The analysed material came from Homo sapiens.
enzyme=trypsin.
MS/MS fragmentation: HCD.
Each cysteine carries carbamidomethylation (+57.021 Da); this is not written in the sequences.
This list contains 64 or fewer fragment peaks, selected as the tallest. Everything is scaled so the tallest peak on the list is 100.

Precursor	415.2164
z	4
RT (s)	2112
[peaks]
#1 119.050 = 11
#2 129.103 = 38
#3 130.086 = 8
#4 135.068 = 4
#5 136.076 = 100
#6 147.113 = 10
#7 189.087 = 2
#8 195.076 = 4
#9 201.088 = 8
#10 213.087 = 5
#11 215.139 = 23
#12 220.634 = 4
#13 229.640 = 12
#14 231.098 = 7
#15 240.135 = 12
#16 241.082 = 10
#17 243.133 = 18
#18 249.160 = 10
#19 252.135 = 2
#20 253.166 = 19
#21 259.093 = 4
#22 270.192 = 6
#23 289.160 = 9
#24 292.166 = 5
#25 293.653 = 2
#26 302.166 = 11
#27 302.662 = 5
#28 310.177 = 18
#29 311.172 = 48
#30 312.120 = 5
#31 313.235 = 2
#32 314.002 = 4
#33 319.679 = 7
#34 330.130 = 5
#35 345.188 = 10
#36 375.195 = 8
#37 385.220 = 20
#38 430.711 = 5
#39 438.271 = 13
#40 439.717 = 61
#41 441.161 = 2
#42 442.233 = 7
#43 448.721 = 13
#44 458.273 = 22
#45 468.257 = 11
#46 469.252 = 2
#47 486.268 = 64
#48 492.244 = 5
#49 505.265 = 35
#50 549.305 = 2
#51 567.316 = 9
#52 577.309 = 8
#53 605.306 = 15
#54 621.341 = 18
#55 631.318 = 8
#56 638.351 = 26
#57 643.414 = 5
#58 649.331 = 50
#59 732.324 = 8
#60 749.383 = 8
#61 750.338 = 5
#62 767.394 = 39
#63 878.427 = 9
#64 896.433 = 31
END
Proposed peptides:
- LRDTYIEEAEKYK (99%)
Calculated monoisotopic mass: 1656.8359 Da
Error: +0.4 ppm
Share of listed intensity explained: 76%
Measured neutral mass: 1656.836 Da
Assignments: 136.076 imm. Y | 486.268 b4+ | 439.717 y7-H2O++ | 649.331 b5+ | 767.394 y6+ | 129.103 y1-H2O+ | 505.265 y8++ | 896.433 y7+ | 638.351 y5+ | 215.139 internal IE-CO | 458.273 a4+ | 385.220 b3+ | 253.166 b2-NH3+ | 310.177 y2+ | 243.133 internal IE | 438.271 y3+ | 448.721 y7++ | 468.257 b4-H2O+ | 147.113 y1+ | 241.082 internal EE-H2O | 567.316 y4+ | 878.427 y7-H2O+ | 631.318 b5-H2O+ | 130.086 y1-NH3+ | 375.195 y6-H2O++ | 749.383 y6-H2O+ | 201.088 internal EA | 231.098 internal EE-CO | 319.679 y5++ | 270.192 b2+ | 492.244 internal AEKY | 312.120 internal EEA-H2O | 330.130 internal EEA | 292.166 y2-H2O+ | 259.093 internal EE | 549.305 y4-H2O+